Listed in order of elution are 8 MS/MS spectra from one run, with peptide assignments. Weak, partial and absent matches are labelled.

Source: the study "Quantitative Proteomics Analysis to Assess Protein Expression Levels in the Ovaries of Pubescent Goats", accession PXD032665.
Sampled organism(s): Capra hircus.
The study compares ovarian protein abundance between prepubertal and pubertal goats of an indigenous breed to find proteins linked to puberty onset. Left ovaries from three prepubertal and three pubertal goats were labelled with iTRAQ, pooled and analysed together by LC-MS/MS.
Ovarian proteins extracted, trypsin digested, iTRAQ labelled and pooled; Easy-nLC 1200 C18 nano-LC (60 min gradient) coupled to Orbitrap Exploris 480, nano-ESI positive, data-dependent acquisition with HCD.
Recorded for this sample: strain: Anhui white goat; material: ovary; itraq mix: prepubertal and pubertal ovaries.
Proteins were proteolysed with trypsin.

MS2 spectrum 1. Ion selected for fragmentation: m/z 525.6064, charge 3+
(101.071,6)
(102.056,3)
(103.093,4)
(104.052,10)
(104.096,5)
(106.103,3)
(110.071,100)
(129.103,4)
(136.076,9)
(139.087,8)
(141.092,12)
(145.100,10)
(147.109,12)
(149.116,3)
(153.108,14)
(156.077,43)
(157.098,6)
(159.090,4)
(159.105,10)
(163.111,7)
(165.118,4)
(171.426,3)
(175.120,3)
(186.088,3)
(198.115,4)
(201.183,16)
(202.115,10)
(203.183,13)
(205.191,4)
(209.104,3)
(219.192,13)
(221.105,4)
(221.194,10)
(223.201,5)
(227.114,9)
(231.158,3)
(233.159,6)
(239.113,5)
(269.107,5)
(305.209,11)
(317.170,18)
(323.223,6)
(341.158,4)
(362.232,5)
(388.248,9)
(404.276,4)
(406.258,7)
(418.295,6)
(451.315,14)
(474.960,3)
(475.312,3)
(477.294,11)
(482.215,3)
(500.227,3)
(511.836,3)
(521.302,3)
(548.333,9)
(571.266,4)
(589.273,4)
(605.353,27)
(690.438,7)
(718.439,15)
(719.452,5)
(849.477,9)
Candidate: [+304.2054]-TAAGLMHTFNAH
Est. probability: 99%
Marked peaks:
(101.071,6) [?]
(102.056,3) [?]
(103.093,4) [?]
(104.052,10) [imm M]
(104.096,5) [?]
(106.103,3) [?]
(110.071,100) [imm H]
(129.103,4) [?]
(136.076,9) [?]
(139.087,8) [?]
(141.092,12) [?]
(145.100,10) [?]
(147.109,12) [?]
(149.116,3) [?]
(153.108,14) [?]
(156.077,43) [y1]
(157.098,6) [?]
(159.090,4) [?]
(159.105,10) [?]
(163.111,7) [?]
(165.118,4) [?]
(171.426,3) [?]
(175.120,3) [?]
(186.088,3) [int(NA)]
(198.115,4) [?]
(201.183,16) [?]
(202.115,10) [?]
(203.183,13) [?]
(205.191,4) [?]
(209.104,3) [y2-H2O]
(219.192,13) [?]
(221.105,4) [int(HT-H2O)]
(221.194,10) [?]
(223.201,5) [?]
(227.114,9) [y2]
(231.158,3) [?]
(233.159,6) [?]
(239.113,5) [int(HT)]
(269.107,5) [int(MH)]
(305.209,11) [whole tag]
(317.170,18) [?]
(323.223,6) [?]
(341.158,4) [y3]
(362.232,5) [?]
(388.248,9) [?]
(404.276,4) [?]
(406.258,7) [b1]
(418.295,6) [?]
(451.315,14) [?]
(474.960,3) [?]
(475.312,3) [?]
(477.294,11) [b2]
(482.215,3) [?]
(500.227,3) [int(HTFN)]
(511.836,3) [?]
(521.302,3) [?]
(548.333,9) [b3]
(571.266,4) [y5-H2O]
(589.273,4) [y5]
(605.353,27) [b4]
(690.438,7) [?]
(718.439,15) [b5]
(719.452,5) [?]
(849.477,9) [b6]

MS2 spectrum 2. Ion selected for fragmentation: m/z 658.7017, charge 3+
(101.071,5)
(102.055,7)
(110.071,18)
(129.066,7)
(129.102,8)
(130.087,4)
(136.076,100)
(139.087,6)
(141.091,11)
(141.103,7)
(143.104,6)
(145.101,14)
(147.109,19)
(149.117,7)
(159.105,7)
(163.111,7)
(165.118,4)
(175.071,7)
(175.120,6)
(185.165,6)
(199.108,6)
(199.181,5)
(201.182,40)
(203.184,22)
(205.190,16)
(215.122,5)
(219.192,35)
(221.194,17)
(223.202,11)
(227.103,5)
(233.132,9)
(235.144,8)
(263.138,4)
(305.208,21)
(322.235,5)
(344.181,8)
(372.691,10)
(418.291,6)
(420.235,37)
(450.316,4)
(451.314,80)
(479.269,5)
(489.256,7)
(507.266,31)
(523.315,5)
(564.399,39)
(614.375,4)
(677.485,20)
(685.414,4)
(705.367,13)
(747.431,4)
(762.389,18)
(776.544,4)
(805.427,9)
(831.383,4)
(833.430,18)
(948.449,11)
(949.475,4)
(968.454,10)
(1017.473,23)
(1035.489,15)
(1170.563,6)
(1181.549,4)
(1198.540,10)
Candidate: [+304.2054]-DSPTGAN[+0.9840]SYVIIK[+304.2054]
Est. probability: 99%
Marked peaks:
(101.071,5) [int(GA-CO)]
(102.055,7) [?]
(110.071,18) [?]
(129.066,7) [int(GA)]
(129.102,8) [?]
(130.087,4) [?]
(136.076,100) [imm Y]
(139.087,6) [?]
(141.091,11) [?]
(141.103,7) [?]
(143.104,6) [?]
(145.101,14) [?]
(147.109,19) [?]
(149.117,7) [?]
(159.105,7) [?]
(163.111,7) [?]
(165.118,4) [?]
(175.071,7) [?]
(175.120,6) [?]
(185.165,6) [?]
(199.108,6) [?]
(199.181,5) [?]
(201.182,40) [?]
(203.184,22) [?]
(205.190,16) [?]
(215.122,5) [?]
(219.192,35) [?]
(221.194,17) [?]
(223.202,11) [?]
(227.103,5) [?]
(233.132,9) [?]
(235.144,8) [int(YV-CO)]
(263.138,4) [int(YV)]
(305.208,21) [whole tag]
(322.235,5) [?]
(344.181,8) [?]
(372.691,10) [?]
(418.291,6) [?]
(420.235,37) [b1]
(450.316,4) [?]
(451.314,80) [y1]
(479.269,5) [a2]
(489.256,7) [b2-H2O]
(507.266,31) [b2]
(523.315,5) [?]
(564.399,39) [y2]
(614.375,4) [?]
(677.485,20) [y3]
(685.414,4) [?]
(705.367,13) [b4]
(747.431,4) [?]
(762.389,18) [b5]
(776.544,4) [y4]
(805.427,9) [a6]
(831.383,4) [?]
(833.430,18) [b6]
(948.449,11) [b7]
(949.475,4) [?]
(968.454,10) [?]
(1017.473,23) [b8-H2O]
(1035.489,15) [b8]
(1170.563,6) [?]
(1181.549,4) [?]
(1198.540,10) [b9]

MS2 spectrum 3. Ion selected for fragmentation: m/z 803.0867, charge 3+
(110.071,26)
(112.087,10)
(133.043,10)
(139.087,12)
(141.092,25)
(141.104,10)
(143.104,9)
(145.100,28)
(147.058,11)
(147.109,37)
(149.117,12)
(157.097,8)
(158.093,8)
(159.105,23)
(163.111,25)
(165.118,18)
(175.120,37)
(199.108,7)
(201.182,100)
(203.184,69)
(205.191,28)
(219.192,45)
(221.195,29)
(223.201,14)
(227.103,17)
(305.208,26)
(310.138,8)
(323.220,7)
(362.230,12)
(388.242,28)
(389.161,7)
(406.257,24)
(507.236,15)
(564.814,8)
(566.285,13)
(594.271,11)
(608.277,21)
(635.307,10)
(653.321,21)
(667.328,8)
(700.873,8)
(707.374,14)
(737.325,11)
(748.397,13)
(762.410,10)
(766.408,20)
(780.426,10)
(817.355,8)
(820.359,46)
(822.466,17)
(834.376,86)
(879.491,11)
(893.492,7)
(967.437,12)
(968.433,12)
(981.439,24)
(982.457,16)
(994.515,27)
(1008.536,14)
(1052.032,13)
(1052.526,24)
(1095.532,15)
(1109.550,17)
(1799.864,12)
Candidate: [+304.2054]-TC[+57.0215]SLLDK[+304.2054]FPETTGC[+71.0371]R
Est. probability: 75%
Marked peaks:
(110.071,26) [?]
(112.087,10) [imm R-NH3]
(133.043,10) [imm C(cam)]
(139.087,12) [?]
(141.092,25) [?]
(141.104,10) [?]
(143.104,9) [?]
(145.100,28) [?]
(147.058,11) [?]
(147.109,37) [?]
(149.117,12) [?]
(157.097,8) [?]
(158.093,8) [y1-NH3]
(159.105,23) [?]
(163.111,25) [?]
(165.118,18) [?]
(175.120,37) [y1]
(199.108,7) [?]
(201.182,100) [?]
(203.184,69) [?]
(205.191,28) [?]
(219.192,45) [?]
(221.195,29) [?]
(223.201,14) [?]
(227.103,17) [?]
(305.208,26) [?]
(310.138,8) [?]
(323.220,7) [?]
(362.230,12) [?]
(388.242,28) [?]
(389.161,7) [y3-NH3]
(406.257,24) [b1]
(507.236,15) [y4]
(564.814,8) [?]
(566.285,13) [b2]
(594.271,11) [?]
(608.277,21) [y5]
(635.307,10) [b3-H2O]
(653.321,21) [b3]
(667.328,8) [?]
(700.873,8) [?]
(707.374,14) [y9^2+]
(737.325,11) [y6]
(748.397,13) [b4-H2O]
(762.410,10) [?]
(766.408,20) [b4]
(780.426,10) [?]
(817.355,8) [y7-NH3]
(820.359,46) [?]
(822.466,17) [?]
(834.376,86) [y7]
(879.491,11) [b5]
(893.492,7) [?]
(967.437,12) [?]
(968.433,12) [?]
(981.439,24) [y8]
(982.457,16) [?]
(994.515,27) [b6]
(1008.536,14) [?]
(1052.032,13) [?]
(1052.526,24) [?]
(1095.532,15) [?]
(1109.550,17) [?]
(1799.864,12) [?]

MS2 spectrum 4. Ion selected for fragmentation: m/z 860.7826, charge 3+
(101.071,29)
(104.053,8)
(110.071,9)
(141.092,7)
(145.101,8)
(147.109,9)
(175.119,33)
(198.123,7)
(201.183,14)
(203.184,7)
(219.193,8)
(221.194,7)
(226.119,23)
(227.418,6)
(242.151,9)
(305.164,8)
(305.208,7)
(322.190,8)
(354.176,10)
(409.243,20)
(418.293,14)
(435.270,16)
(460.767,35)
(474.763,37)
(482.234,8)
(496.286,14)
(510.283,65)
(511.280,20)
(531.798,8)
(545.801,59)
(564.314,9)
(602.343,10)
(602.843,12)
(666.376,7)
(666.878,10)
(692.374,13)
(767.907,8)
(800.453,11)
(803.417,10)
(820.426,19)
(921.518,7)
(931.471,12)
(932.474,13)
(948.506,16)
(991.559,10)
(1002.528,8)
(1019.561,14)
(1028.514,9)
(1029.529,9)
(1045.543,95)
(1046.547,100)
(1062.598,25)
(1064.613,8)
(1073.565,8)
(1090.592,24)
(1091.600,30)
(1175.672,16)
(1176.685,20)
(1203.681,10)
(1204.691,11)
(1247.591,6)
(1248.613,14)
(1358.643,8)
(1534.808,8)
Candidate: [+304.2054]-IRENMAALQSDPQQQELFR isolated at M+2
Est. probability: 99%
Marked peaks:
(101.071,29) [imm Q]
(104.053,8) [imm M]
(110.071,9) [?]
(141.092,7) [?]
(145.101,8) [?]
(147.109,9) [?]
(175.119,33) [y1]
(198.123,7) [int(PQ-CO)]
(201.183,14) [?]
(203.184,7) [?]
(219.193,8) [?]
(221.194,7) [?]
(226.119,23) [int(PQ)]
(227.418,6) [?]
(242.151,9) [int(LQ)]
(305.164,8) [y2-NH3]
(305.208,7) [?]
(322.190,8) [y2]
(354.176,10) [int(PQQ)]
(409.243,20) [b4^2+]
(418.293,14) [b1]
(435.270,16) [y3]
(460.767,35) [?]
(474.763,37) [b5^2+]
(482.234,8) [int(PQQQ)]
(496.286,14) [?]
(510.283,65) [b6^2+]
(511.280,20) [?]
(531.798,8) [?]
(545.801,59) [b7^2+]
(564.314,9) [y4]
(602.343,10) [b8^2+]
(602.843,12) [b8^2+ iso1]
(666.376,7) [b9^2+]
(666.878,10) [b9^2+ iso1]
(692.374,13) [y5]
(767.907,8) [?]
(800.453,11) [b4-NH3]
(803.417,10) [y6-NH3]
(820.426,19) [y6]
(921.518,7) [?]
(931.471,12) [y7-NH3]
(932.474,13) [y7-NH3 iso1]
(948.506,16) [b5]
(991.559,10) [a6]
(1002.528,8) [b6-NH3]
(1019.561,14) [b6]
(1028.514,9) [y8-NH3]
(1029.529,9) [?]
(1045.543,95) [y8]
(1046.547,100) [y8 iso1]
(1062.598,25) [a7]
(1064.613,8) [?]
(1073.565,8) [b7-NH3]
(1090.592,24) [b7]
(1091.600,30) [b7 iso1]
(1175.672,16) [?]
(1176.685,20) [?]
(1203.681,10) [b8]
(1204.691,11) [b8 iso1]
(1247.591,6) [y10]
(1248.613,14) [?]
(1358.643,8) [y11-NH3]
(1534.808,8) [?]

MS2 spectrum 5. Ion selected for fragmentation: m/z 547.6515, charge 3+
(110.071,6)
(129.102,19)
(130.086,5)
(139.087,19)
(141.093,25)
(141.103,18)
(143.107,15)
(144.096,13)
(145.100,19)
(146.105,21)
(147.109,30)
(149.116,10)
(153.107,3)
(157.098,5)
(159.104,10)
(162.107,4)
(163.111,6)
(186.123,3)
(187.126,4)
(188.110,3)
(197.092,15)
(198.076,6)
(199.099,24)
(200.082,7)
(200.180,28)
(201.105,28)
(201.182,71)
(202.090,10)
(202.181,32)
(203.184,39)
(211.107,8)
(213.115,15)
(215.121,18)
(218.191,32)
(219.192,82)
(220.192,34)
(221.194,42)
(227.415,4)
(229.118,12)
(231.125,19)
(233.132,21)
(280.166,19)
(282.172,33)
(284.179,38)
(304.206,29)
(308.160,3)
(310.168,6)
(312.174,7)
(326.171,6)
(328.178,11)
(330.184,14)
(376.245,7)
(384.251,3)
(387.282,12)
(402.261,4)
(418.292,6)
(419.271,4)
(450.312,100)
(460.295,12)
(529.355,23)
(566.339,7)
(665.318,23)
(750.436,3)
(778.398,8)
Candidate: no confident match

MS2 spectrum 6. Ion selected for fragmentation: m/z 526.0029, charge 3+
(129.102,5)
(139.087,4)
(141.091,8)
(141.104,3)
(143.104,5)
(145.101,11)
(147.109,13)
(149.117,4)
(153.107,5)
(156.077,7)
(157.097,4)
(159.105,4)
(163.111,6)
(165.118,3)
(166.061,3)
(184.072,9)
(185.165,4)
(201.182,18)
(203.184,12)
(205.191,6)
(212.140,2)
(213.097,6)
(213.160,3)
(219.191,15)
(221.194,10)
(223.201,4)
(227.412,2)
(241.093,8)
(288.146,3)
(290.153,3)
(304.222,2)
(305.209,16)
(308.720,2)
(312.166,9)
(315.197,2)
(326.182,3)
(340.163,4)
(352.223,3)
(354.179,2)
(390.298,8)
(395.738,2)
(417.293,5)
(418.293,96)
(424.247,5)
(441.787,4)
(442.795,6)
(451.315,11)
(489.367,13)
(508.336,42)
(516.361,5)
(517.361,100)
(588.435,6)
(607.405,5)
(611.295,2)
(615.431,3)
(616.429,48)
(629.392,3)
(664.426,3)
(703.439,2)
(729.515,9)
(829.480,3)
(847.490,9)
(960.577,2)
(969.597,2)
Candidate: no confident match

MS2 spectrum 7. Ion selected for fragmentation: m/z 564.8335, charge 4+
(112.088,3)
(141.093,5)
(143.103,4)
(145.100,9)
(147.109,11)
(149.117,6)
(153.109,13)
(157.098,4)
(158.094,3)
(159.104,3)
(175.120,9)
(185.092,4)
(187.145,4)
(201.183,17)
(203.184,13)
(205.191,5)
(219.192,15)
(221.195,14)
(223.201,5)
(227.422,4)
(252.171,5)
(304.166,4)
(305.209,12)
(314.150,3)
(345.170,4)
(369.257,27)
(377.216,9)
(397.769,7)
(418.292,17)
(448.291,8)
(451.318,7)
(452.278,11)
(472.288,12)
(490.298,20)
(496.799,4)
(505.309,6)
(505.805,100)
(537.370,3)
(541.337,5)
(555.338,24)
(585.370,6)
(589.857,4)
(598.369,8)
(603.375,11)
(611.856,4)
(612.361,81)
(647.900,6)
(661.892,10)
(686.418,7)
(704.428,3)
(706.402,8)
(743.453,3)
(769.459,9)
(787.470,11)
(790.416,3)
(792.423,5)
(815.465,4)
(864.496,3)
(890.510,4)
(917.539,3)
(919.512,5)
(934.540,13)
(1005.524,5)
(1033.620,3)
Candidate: [+304.2054]-K[+304.2054]GTDVNVFT[-18.0106]TILTTR
Est. probability: 50%
Competing matches: [+304.2054]-K[+304.2054]GTDVNVFTT[-18.0106]ILTTR, 35%
The doubt is over which residue is modified.
Marked peaks under the best match:
(112.088,3) [imm R-NH3]
(141.093,5) [?]
(143.103,4) [?]
(145.100,9) [?]
(147.109,11) [?]
(149.117,6) [?]
(153.109,13) [?]
(157.098,4) [int(T[-18.0106]T-CO)]
(158.094,3) [y1-NH3]
(159.104,3) [?]
(175.120,9) [y1]
(185.092,4) [int(T[-18.0106]T)]
(187.145,4) [?]
(201.183,17) [?]
(203.184,13) [?]
(205.191,5) [?]
(219.192,15) [?]
(221.195,14) [?]
(223.201,5) [?]
(227.422,4) [?]
(252.171,5) [?]
(304.166,4) [?]
(305.209,12) [whole tag]
(314.150,3) [?]
(345.170,4) [?]
(369.257,27) [b1^2+]
(377.216,9) [y3]
(397.769,7) [b2^2+]
(418.292,17) [?]
(448.291,8) [b3^2+]
(451.318,7) [?]
(452.278,11) [?]
(472.288,12) [y4-H2O]
(490.298,20) [y4]
(496.799,4) [b4-H2O^2+]
(505.309,6) [?]
(505.805,100) [b4^2+]
(537.370,3) [?]
(541.337,5) [?]
(555.338,24) [b5^2+]
(585.370,6) [y5-H2O]
(589.857,4) [?]
(598.369,8) [?]
(603.375,11) [y5]
(611.856,4) [?]
(612.361,81) [b6^2+]
(647.900,6) [?]
(661.892,10) [b7^2+]
(686.418,7) [y6-H2O]
(704.428,3) [y6]
(706.402,8) [?]
(743.453,3) [?]
(769.459,9) [y7-H2O]
(787.470,11) [y7]
(790.416,3) [?]
(792.423,5) [?]
(815.465,4) [?]
(864.496,3) [?]
(890.510,4) [?]
(917.539,3) [?]
(919.512,5) [?]
(934.540,13) [y8]
(1005.524,5) [?]
(1033.620,3) [y9]

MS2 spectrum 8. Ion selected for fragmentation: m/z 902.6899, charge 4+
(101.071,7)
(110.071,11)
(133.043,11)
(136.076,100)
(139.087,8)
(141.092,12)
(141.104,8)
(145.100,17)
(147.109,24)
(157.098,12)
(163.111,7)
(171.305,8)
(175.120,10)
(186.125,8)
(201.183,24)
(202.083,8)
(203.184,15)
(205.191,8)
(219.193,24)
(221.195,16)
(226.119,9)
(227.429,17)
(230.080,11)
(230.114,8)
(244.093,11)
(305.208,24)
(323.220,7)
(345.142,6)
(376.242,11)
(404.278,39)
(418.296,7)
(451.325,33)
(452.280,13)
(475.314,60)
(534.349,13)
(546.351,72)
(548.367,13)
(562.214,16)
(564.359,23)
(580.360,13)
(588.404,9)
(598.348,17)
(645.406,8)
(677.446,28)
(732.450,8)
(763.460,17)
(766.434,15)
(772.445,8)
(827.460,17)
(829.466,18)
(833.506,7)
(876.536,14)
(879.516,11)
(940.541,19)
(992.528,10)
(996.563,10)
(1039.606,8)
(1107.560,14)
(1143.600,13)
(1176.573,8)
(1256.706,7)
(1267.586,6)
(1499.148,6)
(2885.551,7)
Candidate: [+304.2054]-VAAPEGYDC[+57.0215]YFDNVGGEFSNAVITQM[+15.9949]K[+304.2054] isolated at M+1
Est. probability: 90%
Marked peaks:
(101.071,7) [imm Q]
(110.071,11) [?]
(133.043,11) [imm C(cam)]
(136.076,100) [imm Y]
(139.087,8) [?]
(141.092,12) [?]
(141.104,8) [?]
(145.100,17) [?]
(147.109,24) [?]
(157.098,12) [int(VG)]
(163.111,7) [?]
(171.305,8) [?]
(175.120,10) [?]
(186.125,8) [?]
(201.183,24) [?]
(202.083,8) [int(SN)]
(203.184,15) [?]
(205.191,8) [?]
(219.193,24) [?]
(221.195,16) [?]
(226.119,9) [?]
(227.429,17) [?]
(230.080,11) [?]
(230.114,8) [?]
(244.093,11) [int(GGE)]
(305.208,24) [?]
(323.220,7) [?]
(345.142,6) [?]
(376.242,11) [?]
(404.278,39) [b1]
(418.296,7) [?]
(451.325,33) [?]
(452.280,13) [?]
(475.314,60) [b2]
(534.349,13) [y2-CH4SO]
(546.351,72) [b3]
(548.367,13) [?]
(562.214,16) [int(PEGYD)]
(564.359,23) [?]
(580.360,13) [?]
(588.404,9) [?]
(598.348,17) [y2]
(645.406,8) [?]
(677.446,28) [?]
(732.450,8) [?]
(763.460,17) [y4-CH4SO]
(766.434,15) [?]
(772.445,8) [b5]
(827.460,17) [y4]
(829.466,18) [b6]
(833.506,7) [?]
(876.536,14) [y5-CH4SO]
(879.516,11) [?]
(940.541,19) [y5]
(992.528,10) [b7]
(996.563,10) [?]
(1039.606,8) [y6]
(1107.560,14) [b8]
(1143.600,13) [?]
(1176.573,8) [?]
(1256.706,7) [?]
(1267.586,6) [b9]
(1499.148,6) [?]
(2885.551,7) [?]